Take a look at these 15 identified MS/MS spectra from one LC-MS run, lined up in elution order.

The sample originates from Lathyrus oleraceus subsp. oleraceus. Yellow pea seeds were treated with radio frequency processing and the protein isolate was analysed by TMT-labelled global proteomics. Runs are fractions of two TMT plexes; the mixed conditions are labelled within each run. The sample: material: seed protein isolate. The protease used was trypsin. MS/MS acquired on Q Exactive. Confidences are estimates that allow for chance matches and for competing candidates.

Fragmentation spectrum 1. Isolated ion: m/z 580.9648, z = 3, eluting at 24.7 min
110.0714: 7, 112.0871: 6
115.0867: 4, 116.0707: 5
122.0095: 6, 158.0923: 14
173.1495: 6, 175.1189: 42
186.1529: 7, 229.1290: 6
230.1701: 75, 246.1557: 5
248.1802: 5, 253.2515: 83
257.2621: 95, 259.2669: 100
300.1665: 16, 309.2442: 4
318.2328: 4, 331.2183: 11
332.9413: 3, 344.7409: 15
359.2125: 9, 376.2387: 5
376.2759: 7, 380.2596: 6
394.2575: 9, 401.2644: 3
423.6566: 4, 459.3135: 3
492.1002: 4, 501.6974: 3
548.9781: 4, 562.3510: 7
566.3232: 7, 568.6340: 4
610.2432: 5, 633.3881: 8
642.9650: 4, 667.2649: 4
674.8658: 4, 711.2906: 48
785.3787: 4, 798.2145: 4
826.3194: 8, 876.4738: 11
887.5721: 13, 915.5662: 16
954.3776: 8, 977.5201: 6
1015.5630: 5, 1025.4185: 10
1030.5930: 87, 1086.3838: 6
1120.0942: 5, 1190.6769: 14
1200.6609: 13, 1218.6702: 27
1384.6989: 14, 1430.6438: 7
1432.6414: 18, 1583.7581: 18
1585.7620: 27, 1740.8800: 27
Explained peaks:
ion	m/z
y(1)	175.1189
y(2)	246.1557
y(5)	610.2432
y(6)	711.2906
y(7)	826.3194
y(8)	954.3776
y(9)	1025.4185
b(1)	359.2125
b(3)(2+)	394.2575
b(4)	915.5662
b(5)	1030.5930
b(6)(2+)	566.3232
b(7)	1218.6702
y(1)-17	158.0923
y(2)-17	229.1290
b(7)-18	1200.6609
a(1)	331.2183
a(4)	887.5721
a(7)	1190.6769
precursor	1740.8800
imm R-17	112.0871
whole tag	230.1701
Leading candidate: [+229.1629]-EK[+229.1629]AQDTSC[+45.9877]QAR (prob. 90%)

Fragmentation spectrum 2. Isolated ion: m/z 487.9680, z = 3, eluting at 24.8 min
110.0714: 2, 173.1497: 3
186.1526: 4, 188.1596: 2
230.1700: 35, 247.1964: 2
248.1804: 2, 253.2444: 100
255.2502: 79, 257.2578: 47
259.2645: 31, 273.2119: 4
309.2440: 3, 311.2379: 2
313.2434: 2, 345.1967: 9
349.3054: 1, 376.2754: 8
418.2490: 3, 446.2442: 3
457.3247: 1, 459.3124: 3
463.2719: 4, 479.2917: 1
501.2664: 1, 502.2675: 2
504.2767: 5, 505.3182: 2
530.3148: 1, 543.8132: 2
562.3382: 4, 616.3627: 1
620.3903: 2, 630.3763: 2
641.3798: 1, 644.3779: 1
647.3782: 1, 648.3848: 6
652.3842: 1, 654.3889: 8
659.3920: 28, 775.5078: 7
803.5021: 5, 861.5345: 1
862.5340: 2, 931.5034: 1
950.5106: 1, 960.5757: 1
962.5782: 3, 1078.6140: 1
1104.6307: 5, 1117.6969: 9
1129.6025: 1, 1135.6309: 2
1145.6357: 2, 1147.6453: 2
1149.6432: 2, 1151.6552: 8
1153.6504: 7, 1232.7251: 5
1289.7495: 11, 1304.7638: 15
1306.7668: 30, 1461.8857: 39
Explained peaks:
ion	m/z
y(1)	376.2754
y(2)	505.3182
y(3)	562.3382
y(4)	659.3920
y(6)	1117.6969
b(1)	345.1967
b(2)	446.2442
b(3)	803.5021
b(5)(2+)	479.2917
b(6)(2+)	543.8132
y(4)-18	641.3798
a(2)	418.2490
a(3)	775.5078
precursor	1461.8857
whole tag	230.1700
Leading candidate: [+229.1629]-DTK[+229.1629]PGEK[+229.1629] (prob. 90%)
Monoisotopic mass: 1460.8807 Da; Mass error: +1.0 ppm; Cleavages seen: 6 of 6; Order taken from the database: none

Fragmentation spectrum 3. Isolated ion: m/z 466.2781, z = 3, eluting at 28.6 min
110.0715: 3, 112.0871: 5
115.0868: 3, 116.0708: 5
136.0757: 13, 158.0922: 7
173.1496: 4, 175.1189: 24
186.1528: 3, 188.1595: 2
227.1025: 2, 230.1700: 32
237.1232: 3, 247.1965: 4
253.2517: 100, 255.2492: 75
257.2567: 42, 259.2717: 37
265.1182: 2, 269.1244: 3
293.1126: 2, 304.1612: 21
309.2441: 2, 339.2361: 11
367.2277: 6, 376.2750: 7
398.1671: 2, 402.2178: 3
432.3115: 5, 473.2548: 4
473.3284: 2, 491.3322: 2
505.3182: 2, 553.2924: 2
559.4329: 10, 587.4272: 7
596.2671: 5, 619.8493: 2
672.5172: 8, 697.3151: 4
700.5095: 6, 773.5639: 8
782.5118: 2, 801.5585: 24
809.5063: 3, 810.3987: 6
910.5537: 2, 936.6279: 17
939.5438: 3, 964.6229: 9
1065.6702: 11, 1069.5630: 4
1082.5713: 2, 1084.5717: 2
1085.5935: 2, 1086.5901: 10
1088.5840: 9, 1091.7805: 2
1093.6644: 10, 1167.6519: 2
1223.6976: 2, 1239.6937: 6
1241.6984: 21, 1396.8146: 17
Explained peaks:
ion	m/z
y(1)	175.1189
y(2)	304.1612
y(4)	596.2671
y(5)	697.3151
y(6)	810.3987
b(1)	587.4272
b(2)	700.5095
b(3)	801.5585
b(4)	964.6229
b(5)	1093.6644
y(1)-17	158.0922
a(1)	559.4329
a(2)	672.5172
a(3)	773.5639
a(4)	936.6279
a(5)	1065.6702
precursor	1396.8146
imm R-17	112.0871
imm Y	136.0757
whole tag	230.1700
Leading candidate: [+229.1629]-K[+229.1629]LTYEER (prob. 99%)
Monoisotopic mass: 1395.8128 Da; Mass error: -0.2 ppm; Cleavages seen: 6 of 6; Order taken from the database: none

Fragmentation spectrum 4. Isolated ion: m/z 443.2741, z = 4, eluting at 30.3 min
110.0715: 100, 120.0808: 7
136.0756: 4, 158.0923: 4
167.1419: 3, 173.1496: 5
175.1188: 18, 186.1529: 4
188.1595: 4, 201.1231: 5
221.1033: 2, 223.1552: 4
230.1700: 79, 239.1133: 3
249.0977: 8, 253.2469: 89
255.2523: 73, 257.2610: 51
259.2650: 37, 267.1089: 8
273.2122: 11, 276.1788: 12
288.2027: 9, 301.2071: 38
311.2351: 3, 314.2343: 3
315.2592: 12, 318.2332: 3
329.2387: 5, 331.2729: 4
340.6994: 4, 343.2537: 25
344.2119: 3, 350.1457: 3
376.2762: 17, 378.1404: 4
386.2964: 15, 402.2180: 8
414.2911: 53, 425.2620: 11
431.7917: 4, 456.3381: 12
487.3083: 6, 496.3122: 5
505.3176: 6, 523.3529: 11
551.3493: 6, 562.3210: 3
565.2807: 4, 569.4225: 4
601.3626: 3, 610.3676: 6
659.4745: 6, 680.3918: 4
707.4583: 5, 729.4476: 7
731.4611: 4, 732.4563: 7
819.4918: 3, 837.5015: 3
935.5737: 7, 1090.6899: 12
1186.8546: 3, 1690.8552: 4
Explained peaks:
ion	m/z
y(1)	376.2762
y(2)	505.3176
y(3)(2+)	431.7917
y(4)(2+)	496.3122
y(5)	1090.6899
y(6)(2+)	610.3676
b(1)	301.2071
b(2)	414.2911
b(3)	551.3493
b(3)(2+)	276.1788
b(4)	680.3918
b(4)(2+)	340.6994
y(2)-18	487.3083
y(6)-18(2+)	601.3626
a(1)	273.2122
a(2)	386.2964
a(3)	523.3529
imm H	110.0715
whole tag	230.1700
Leading candidate: [+229.1629]-AIHEVEK[+229.1629]EK[+229.1629] (prob. 99%)
Monoisotopic mass: 1769.0656 Da; Mass error: +1.0 ppm; Cleavages seen: 8 of 8; Order taken from the database: none

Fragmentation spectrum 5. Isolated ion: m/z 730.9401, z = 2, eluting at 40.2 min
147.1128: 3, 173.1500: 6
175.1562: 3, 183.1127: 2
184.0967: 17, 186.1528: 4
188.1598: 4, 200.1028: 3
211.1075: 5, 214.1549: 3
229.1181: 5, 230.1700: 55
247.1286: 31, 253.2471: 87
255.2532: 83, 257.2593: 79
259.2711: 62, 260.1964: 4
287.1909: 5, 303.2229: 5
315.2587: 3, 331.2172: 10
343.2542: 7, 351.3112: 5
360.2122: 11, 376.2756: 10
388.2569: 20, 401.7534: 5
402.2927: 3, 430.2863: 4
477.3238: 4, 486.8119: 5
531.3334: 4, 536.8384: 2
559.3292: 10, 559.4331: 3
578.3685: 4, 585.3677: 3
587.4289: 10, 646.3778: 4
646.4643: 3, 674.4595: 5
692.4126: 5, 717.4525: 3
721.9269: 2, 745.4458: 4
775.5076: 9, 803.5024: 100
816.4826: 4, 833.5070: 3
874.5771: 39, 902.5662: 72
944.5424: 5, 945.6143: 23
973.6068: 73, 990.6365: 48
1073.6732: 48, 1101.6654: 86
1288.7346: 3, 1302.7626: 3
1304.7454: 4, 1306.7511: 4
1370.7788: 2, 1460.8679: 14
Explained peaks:
ion	m/z
y(1)	376.2756
y(2)	477.3238
y(3)	578.3685
y(4)	692.4126
b(1)	331.2172
b(2)	430.2863
b(3)	559.3292
a(1)	303.2229
a(2)	402.2927
a(3)	531.3334
precursor	1460.8679
whole tag	230.1700
Leading candidate: [+229.1629]-TVEPINTTK[+229.1629] (prob. 90%)
Monoisotopic mass: 1459.8652 Da; Mass error: +0.3 ppm; Cleavages seen: 7 of 8; Order taken from the database: P4-I5

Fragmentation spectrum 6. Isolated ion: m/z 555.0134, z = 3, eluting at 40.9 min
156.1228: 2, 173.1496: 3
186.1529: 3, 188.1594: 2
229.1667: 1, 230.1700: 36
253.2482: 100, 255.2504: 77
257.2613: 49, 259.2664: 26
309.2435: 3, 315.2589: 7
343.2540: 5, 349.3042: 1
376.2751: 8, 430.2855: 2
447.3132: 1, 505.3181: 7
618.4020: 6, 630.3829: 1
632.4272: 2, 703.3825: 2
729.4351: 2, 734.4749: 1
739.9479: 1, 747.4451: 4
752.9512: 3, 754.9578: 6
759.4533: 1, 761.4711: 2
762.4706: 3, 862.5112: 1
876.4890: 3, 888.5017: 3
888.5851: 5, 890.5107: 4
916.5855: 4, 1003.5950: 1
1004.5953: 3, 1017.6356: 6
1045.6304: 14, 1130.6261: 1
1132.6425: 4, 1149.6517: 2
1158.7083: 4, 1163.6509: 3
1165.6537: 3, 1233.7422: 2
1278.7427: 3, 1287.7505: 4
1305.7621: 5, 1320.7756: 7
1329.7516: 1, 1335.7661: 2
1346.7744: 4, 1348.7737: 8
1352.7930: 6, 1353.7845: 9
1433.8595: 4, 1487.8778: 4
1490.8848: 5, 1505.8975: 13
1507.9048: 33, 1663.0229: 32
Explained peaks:
ion	m/z
y(1)	376.2751
y(2)	505.3181
y(3)	618.4020
y(4)	747.4451
y(5)	876.4890
y(6)	1233.7422
y(7)	1320.7756
b(1)	343.2540
b(2)	430.2855
b(4)	916.5855
b(5)	1045.6304
b(6)	1158.7083
b(7)	1287.7505
y(4)-18	729.4351
a(1)	315.2589
a(4)	888.5851
a(5)	1017.6356
precursor	1663.0229
whole tag	230.1700
Leading candidate: [+229.1629]-LSK[+229.1629]EEIEK[+229.1629] (prob. 90%)
Monoisotopic mass: 1662.0172 Da; Mass error: +0.7 ppm; Cleavages seen: 7 of 7; Order taken from the database: none

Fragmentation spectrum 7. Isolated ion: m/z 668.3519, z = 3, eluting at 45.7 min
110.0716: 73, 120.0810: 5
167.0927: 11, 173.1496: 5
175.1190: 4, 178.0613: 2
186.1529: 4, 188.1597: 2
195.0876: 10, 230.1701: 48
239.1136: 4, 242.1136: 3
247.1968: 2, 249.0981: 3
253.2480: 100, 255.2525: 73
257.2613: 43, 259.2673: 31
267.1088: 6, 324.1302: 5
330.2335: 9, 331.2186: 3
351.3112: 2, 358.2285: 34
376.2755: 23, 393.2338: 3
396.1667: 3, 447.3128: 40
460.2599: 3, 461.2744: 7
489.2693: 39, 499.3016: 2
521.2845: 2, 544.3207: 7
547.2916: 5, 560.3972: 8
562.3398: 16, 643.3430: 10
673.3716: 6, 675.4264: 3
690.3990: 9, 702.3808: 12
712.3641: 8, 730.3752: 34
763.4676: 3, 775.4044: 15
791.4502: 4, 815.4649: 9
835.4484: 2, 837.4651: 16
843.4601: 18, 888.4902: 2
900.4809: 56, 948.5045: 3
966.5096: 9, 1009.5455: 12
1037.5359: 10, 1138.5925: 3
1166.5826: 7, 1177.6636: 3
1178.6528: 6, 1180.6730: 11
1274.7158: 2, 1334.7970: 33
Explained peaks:
ion	m/z
y(1)	376.2755
y(2)	447.3128
y(3)	562.3398
y(4)	690.3990
y(5)	837.4651
y(6)	966.5096
b(1)	358.2285
b(2)	489.2693
b(4)	643.3430
b(5)	730.3752
b(6)	843.4601
b(7)	900.4809
b(8)	1037.5359
b(9)	1166.5826
y(4)-17	673.3716
y(6)-18	948.5045
b(5)-18	712.3641
a(1)	330.2335
a(2)	461.2744
a(5)	702.3808
a(6)	815.4649
a(8)	1009.5455
a(9)	1138.5925
int GH-28	167.0927
int GH	195.0876
int HE-28	239.1136
int PGS	242.1136
int HE-18	249.0981
int HE	267.1088
int GHE	324.1302
imm H	110.0716
imm F	120.0810
whole tag	230.1701
Leading candidate: [+229.1629]-QMPGSLGHEFQDAK[+229.1629] (prob. 99%)
Monoisotopic mass: 2002.0348 Da; Mass error: -0.5 ppm; Cleavages seen: 12 of 13; Order taken from the database: P3-G4

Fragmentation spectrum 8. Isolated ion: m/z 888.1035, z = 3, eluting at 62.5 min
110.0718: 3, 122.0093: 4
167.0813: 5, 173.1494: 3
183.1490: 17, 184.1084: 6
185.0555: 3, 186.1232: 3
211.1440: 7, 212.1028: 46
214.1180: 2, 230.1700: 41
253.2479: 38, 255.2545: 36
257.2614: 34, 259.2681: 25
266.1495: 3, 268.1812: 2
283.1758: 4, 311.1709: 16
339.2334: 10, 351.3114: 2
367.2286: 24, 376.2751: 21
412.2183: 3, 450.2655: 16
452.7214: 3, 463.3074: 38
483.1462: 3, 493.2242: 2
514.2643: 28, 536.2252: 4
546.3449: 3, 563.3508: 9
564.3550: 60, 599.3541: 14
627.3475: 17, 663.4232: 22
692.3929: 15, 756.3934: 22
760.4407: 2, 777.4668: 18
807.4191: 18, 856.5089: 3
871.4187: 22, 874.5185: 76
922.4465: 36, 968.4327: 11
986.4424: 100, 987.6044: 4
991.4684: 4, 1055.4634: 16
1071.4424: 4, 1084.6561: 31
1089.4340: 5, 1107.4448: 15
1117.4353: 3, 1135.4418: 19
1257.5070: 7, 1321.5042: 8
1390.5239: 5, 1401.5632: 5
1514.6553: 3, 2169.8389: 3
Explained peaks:
ion	m/z
y(1)	376.2751
y(2)	463.3074
y(3)	564.3550
y(4)	663.4232
y(5)	777.4668
y(6)	874.5185
y(7)	987.6044
y(8)	1084.6561
b(1)	367.2286
b(2)	514.2643
b(3)	627.3475
b(4)	756.3934
b(5)	871.4187
b(6)	986.4424
b(7)	1135.4418
b(9)	1321.5042
y(3)-18	546.3449
y(5)-17	760.4407
y(6)-18	856.5089
b(2)-64	450.2655
b(3)-64	563.3508
b(4)-64	692.3929
b(5)-64	807.4191
b(6)-64	922.4465
b(6)-18	968.4327
b(7)-64	1071.4424
b(7)-18	1117.4353
b(9)-64	1257.5070
b(10)-18	1390.5239
b(11)-64	1401.5632
a(1)	339.2334
a(3)	599.3541
a(7)	1107.4448
int IP-28	183.1490
int PN-28	184.1084
int NV-28	186.1232
int IP	211.1440
int PN	212.1028
int NV	214.1180
int PNV	311.1709
int PNVT	412.2183
imm H	110.0718
whole tag	230.1700
Leading candidate: [+229.1629]-HM[+15.9949]IEDDC[+45.9877]ADSGIPLPNVTSK[+229.1629] (prob. 90%)

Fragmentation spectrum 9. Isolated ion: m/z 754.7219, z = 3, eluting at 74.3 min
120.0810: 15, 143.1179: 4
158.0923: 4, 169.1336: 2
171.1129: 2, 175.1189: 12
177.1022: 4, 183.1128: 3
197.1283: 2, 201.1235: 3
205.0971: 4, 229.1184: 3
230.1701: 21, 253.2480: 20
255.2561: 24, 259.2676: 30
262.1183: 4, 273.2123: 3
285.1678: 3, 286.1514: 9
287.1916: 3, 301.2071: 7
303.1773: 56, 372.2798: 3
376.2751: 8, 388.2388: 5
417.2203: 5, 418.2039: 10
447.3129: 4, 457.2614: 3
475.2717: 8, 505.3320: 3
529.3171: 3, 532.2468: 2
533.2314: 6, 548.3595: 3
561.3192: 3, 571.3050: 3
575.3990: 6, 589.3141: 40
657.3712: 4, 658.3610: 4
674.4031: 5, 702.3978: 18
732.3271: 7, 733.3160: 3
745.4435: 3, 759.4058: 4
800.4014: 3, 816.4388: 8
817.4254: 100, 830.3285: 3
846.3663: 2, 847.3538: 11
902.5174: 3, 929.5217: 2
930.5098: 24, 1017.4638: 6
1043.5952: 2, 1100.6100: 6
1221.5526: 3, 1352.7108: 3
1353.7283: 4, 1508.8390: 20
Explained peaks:
ion	m/z
y(1)	175.1189
y(2)	303.1773
y(3)	417.2203
b(1)	301.2071
b(2)	388.2388
b(3)	475.2717
b(4)	589.3141
b(5)	702.3978
b(6)	817.4254
b(7)	930.5098
b(8)	1043.5952
b(9)	1100.6100
y(1)-17	158.0923
y(2)-18	285.1678
y(2)-17	286.1514
b(3)-18	457.2614
b(4)-18	571.3050
b(6)-17	800.4014
a(1)	273.2123
a(4)	561.3192
a(5)	674.4031
a(7)	902.5174
int LG-28	143.1179
int LG	171.1129
int GF-28	177.1022
int LD-28	201.1235
int GF	205.0971
int LD	229.1184
int GFG	262.1183
imm F	120.0810
whole tag	230.1701
Leading candidate: [+229.1629]-ASSNLDLLGFGINAENNQR (prob. 90%)
Monoisotopic mass: 2261.1603 Da; Mass error: -7.3 ppm; Cleavages seen: 12 of 18; Order taken from the database: F10-N16

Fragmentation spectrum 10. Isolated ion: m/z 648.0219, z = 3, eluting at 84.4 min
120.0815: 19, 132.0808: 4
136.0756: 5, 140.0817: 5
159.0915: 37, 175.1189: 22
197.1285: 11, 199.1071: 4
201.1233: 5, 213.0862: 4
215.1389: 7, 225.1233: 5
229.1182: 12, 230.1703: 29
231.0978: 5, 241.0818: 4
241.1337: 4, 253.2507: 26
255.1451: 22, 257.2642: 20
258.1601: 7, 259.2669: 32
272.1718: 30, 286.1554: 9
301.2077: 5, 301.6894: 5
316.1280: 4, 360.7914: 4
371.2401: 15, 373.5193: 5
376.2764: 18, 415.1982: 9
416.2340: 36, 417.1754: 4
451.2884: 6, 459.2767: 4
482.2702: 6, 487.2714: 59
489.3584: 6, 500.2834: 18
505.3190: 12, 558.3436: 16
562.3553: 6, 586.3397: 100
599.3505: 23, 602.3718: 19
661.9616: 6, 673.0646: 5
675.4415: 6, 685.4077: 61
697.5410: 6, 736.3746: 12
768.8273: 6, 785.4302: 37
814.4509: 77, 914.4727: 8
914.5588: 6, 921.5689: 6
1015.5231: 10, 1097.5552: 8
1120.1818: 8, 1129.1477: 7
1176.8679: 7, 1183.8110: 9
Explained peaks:
ion	m/z
y(1)	175.1189
y(2)	272.1718
y(3)	371.2401
y(4)	500.2834
y(5)	599.3505
y(6)	785.4302
y(7)	914.4727
y(8)	1015.5231
b(1)	301.2077
b(2)	416.2340
b(3)	487.2714
b(4)	586.3397
b(5)	685.4077
b(6)	814.4509
y(2)-17	255.1451
y(4)-18	482.2702
a(3)	459.2767
a(4)	558.3436
int VP	197.1285
int VE-28	201.1233
int TE-18	213.0862
int IT	215.1389
int VE	229.1182
int TE	231.0978
int WV-28	258.1601
int WV	286.1554
int EW	316.1280
int EWV	415.1982
int TEW	417.1754
imm W	159.0915
whole tag	230.1703
Leading candidate: [+229.1629]-ADAVVEITEWVEVPR (prob. 99%)
Monoisotopic mass: 1941.0410 Da; Mass error: +1.5 ppm; Cleavages seen: 14 of 14; Order taken from the database: none

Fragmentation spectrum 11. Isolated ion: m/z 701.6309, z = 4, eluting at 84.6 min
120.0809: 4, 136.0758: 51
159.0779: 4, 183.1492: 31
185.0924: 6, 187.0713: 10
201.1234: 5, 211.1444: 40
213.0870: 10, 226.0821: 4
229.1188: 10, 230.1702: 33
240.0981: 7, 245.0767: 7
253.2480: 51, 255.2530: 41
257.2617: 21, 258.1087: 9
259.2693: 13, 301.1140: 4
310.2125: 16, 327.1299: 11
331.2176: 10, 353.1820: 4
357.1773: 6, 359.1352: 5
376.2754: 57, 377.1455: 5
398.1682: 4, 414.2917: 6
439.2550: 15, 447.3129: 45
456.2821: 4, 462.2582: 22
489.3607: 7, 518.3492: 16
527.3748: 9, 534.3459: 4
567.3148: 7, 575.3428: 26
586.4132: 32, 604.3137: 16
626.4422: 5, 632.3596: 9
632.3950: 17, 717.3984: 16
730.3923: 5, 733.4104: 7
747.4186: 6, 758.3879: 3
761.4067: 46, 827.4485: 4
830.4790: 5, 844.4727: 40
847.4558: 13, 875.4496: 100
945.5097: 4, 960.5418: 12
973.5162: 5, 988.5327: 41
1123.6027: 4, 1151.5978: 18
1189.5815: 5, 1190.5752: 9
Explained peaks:
ion	m/z
y(1)	376.2754
y(2)	447.3129
y(3)	518.3492
y(4)	632.3950
y(5)	747.4186
y(6)	844.4727
y(7)	973.5162
b(1)	331.2176
b(2)	462.2582
b(3)	575.3428
b(4)	632.3596
b(5)	761.4067
b(6)	875.4496
b(7)	988.5327
b(8)	1151.5978
y(5)-17	730.3923
y(6)-17	827.4485
a(5)	733.4104
a(6)	847.4558
a(7)	960.5418
a(8)	1123.6027
int GE-28	159.0779
int PL-28	183.1492
int PD-28	185.0924
int GE	187.0713
int VE-28	201.1234
int PL	211.1444
int PD	213.0870
int VE	229.1188
int EQ-18	240.0981
int EQ	258.1087
int GEN	301.1140
int PLV	310.2125
int PDN	327.1299
int ENL	357.1773
int PDNA	398.1682
int PLVE	439.2550
int PLVEQ	567.3148
imm Y	136.0758
whole tag	230.1702
Leading candidate: [+229.1629]-TMLGENLYPLVEQLEPDNAAK[+229.1629] (prob. 99%)
Monoisotopic mass: 2802.4879 Da; Mass error: +2.3 ppm; Cleavages seen: 15 of 20; Order taken from the database: P9-L14

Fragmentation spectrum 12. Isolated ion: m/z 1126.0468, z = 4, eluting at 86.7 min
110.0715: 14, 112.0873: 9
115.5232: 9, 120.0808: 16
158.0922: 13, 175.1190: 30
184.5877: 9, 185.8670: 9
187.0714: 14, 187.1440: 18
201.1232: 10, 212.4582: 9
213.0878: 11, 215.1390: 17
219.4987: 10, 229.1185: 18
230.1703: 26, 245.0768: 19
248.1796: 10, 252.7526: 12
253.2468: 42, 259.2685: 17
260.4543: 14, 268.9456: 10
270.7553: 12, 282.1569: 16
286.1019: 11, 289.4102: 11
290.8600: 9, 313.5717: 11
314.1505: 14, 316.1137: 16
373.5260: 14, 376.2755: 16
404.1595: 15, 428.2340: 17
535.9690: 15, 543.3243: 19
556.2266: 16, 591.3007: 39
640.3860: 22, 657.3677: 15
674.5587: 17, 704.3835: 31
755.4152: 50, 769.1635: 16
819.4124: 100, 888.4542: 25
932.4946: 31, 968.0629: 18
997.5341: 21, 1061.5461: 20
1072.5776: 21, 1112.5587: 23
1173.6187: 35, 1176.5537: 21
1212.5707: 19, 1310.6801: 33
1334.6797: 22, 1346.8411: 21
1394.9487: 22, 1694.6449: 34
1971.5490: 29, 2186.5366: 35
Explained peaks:
ion	m/z
y(1)	175.1190
y(5)	543.3243
y(6)	657.3677
y(9)	888.4542
y(11)	1072.5776
y(12)	1173.6187
y(13)	1310.6801
b(3)	591.3007
b(4)	704.3835
b(5)	819.4124
b(6)	932.4946
b(7)	1061.5461
y(1)-17	158.0922
y(23)-17(2+)	1212.5707
b(2)-64	428.2340
b(4)-64	640.3860
b(5)-64	755.4152
b(7)-64	997.5341
int DAE	316.1137
int NSMA	404.1595
imm H	110.0715
imm R-17	112.0873
imm F	120.0808
whole tag	230.1703
Leading candidate: [+229.1629]-M[+15.9949]DVIDLEDETIDAEILNSMAVTNEHFHTALGSSNPSALR (prob. 90%)
Monoisotopic mass: 4500.1628 Da; Mass error: -1.0 ppm; Cleavages seen: 12 of 38; Order taken from the database: M1-V3, D8-F26, A29-L30, G31-S33, P35-L38

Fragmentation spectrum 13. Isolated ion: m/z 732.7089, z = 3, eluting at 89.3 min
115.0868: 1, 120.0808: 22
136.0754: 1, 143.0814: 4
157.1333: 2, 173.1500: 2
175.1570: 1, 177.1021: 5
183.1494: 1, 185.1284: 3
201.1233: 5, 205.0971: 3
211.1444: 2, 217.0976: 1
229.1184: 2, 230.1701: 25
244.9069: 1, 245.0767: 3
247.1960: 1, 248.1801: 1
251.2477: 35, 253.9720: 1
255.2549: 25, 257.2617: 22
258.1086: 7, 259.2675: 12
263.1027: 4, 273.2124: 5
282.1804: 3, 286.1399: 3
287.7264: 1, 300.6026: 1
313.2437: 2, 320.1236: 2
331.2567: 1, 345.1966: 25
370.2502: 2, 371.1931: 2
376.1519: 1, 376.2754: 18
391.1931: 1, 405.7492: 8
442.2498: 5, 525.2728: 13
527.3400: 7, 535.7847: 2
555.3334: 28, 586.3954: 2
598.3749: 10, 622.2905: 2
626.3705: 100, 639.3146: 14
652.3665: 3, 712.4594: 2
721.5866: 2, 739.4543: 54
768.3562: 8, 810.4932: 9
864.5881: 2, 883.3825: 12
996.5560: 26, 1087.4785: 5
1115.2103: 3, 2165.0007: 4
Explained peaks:
ion	m/z
y(1)	376.2754
y(2)	525.2728
y(3)	639.3146
y(4)	768.3562
y(5)	883.3825
y(7)	1087.4785
b(1)	345.1966
b(2)	442.2498
b(3)	555.3334
b(4)	626.3705
b(5)	739.4543
b(6)	810.4932
b(8)	996.5560
y(3)-17	622.2905
a(3)	527.3400
a(4)	598.3749
int AA-28	115.0868
int AA	143.0814
int LA-28	157.1333
int GF-28	177.1021
int PL-28	183.1494
int LA	185.1284
int DL-28	201.1233
int GF	205.0971
int PL	211.1444
int DL	229.1184
int DE	245.0767
int AAD	258.1086
int FD	263.1027
int PLA	282.1804
int DLG	286.1399
int GFD	320.1236
int LAAD	371.1931
imm F	120.0808
whole tag	230.1701
Leading candidate: [+229.1629]-DPLALAADLGFDENC[+45.9877]K[+229.1629] (prob. 90%)

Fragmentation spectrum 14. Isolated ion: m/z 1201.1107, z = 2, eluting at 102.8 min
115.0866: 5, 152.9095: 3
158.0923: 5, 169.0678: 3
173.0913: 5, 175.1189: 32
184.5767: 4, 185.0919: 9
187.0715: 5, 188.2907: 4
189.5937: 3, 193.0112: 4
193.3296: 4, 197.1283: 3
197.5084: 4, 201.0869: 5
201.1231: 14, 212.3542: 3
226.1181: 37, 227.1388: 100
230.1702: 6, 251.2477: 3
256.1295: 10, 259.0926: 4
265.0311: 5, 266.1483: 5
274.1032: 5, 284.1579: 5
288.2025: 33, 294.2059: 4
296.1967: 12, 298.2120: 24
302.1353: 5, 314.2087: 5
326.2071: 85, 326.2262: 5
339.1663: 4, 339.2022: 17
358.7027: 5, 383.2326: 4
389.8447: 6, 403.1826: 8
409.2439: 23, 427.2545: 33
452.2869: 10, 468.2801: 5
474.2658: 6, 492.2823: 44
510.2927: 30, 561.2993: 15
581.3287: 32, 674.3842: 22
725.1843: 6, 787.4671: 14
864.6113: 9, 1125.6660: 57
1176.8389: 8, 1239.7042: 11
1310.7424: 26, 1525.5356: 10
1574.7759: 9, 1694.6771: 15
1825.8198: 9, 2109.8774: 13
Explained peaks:
ion	m/z
y(1)	175.1189
y(2)	288.2025
y(4)	474.2658
y(5)	561.2993
y(6)	674.3842
y(7)	787.4671
y(10)	1125.6660
y(11)	1239.7042
y(12)	1310.7424
y(14)	1574.7759
b(2)	227.1388
b(3)	326.2071
b(4)	427.2545
y(1)-17	158.0923
b(4)-18	409.2439
b(5)-18	510.2927
b(6)-18	581.3287
a(3)	298.2120
int TA	173.0913
int DA	187.0715
int AE	201.0869
int VT	201.1231
int PQ	226.1181
int C[+45.9877]D	265.0311
int SGE	274.1032
int LVT-18	296.1967
int TAE	302.1353
int LVT	314.2087
int PQL	339.2022
int TTAE	403.1826
int PQLI	452.2869
Leading candidate: [+42.0106]-ALVTTAEVC[+45.9877]DANPQLILSGELR (prob. 90%)

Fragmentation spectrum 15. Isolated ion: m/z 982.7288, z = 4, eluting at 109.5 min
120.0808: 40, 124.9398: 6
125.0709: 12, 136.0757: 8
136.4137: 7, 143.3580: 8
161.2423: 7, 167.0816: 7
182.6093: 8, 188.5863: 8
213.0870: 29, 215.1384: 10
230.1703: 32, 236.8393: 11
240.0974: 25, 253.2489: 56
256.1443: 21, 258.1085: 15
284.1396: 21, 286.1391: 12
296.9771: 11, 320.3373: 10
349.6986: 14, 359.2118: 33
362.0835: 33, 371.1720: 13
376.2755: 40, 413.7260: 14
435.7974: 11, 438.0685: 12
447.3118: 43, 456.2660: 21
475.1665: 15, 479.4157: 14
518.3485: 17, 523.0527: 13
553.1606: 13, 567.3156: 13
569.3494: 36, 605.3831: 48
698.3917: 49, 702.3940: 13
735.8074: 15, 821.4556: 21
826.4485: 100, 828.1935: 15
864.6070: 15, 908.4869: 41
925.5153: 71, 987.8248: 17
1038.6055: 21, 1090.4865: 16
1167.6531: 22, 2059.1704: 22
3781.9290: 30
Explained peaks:
ion	m/z
y(1)	376.2755
y(2)	447.3118
y(3)	518.3485
y(4)	605.3831
y(6)	821.4556
y(7)	908.4869
b(1)	359.2118
b(2)	456.2660
b(3)	569.3494
b(4)	698.3917
b(5)	826.4485
b(6)	925.5153
b(7)	1038.6055
b(8)	1167.6531
y(5)-18	702.3940
int PD	213.0870
int EQ-18	240.0974
int PW-28	256.1443
int EQ	258.1085
int PW	284.1396
int VAD	286.1391
int PDC[+45.9877]	362.0835
int PWS	371.1720
int PDC[+45.9877]L	475.1665
int PLEQV	567.3156
imm F	120.0808
whole tag	230.1703
Leading candidate: [+229.1629]-EPLEQVLEQEQPDC[+45.9877]LVADMFFPWSTDSAAK[+229.1629] (prob. 90%)